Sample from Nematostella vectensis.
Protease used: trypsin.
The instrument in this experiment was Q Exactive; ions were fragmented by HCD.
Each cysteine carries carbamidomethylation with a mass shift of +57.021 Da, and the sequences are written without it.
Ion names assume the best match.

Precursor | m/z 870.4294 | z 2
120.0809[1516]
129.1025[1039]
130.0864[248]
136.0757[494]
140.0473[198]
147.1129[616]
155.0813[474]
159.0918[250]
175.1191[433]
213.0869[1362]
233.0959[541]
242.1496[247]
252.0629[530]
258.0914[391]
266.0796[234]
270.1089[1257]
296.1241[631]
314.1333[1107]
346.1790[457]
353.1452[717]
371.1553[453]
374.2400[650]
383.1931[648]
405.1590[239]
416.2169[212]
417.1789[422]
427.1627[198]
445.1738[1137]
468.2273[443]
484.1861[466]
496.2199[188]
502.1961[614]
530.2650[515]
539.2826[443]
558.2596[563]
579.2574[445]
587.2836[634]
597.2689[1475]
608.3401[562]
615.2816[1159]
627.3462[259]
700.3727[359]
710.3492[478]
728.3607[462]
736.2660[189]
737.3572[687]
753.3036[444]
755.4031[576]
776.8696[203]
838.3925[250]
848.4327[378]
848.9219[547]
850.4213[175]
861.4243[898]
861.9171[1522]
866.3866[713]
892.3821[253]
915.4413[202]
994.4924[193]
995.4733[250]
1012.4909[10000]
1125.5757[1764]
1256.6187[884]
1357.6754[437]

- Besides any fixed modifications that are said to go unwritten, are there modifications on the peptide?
  No reportable modification.

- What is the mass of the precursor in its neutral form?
  Evaluating 2 × (m/z − 1.00728) gives 1738.844 Da.

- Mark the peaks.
  - 1012.49: y8
- 1125.58: y9
- 861.92: parent-NH3++
- 120.08: imm F
- 597.27: b6-H2O
- 213.09: int PD
- 270.11: int GPD
- 615.28: b6
- 445.17: int PDTM
- 314.13: int PDT
- 129.10: y1-H2O
- 861.42: parent-H2O++
- 1256.62: y10
- 374.24: y3
- 383.19: b4
- 587.28: a6
- 296.12: int PDT-H2O
- 147.11: y1
- 755.40: y6
- 558.26: int PDTMI
- 608.34: y5
- 233.10: int TM
- 710.35: b7-H2O
- 155.08: int GP
- 728.36: b7
- 346.18: int TMI
- 371.16: int GPDT
- 753.30: int PCFSFN
- 1357.68: y11
- 258.09: int PC
- 700.37: a7
- 995.47: y8-NH3
- 130.09: y1-NH3
- 405.16: int PCF
- 776.87: y13-NH3++
- 915.44: y7
- 496.22: int FSFN

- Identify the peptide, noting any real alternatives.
  * IGPDTMIPCFSFNLK [99%]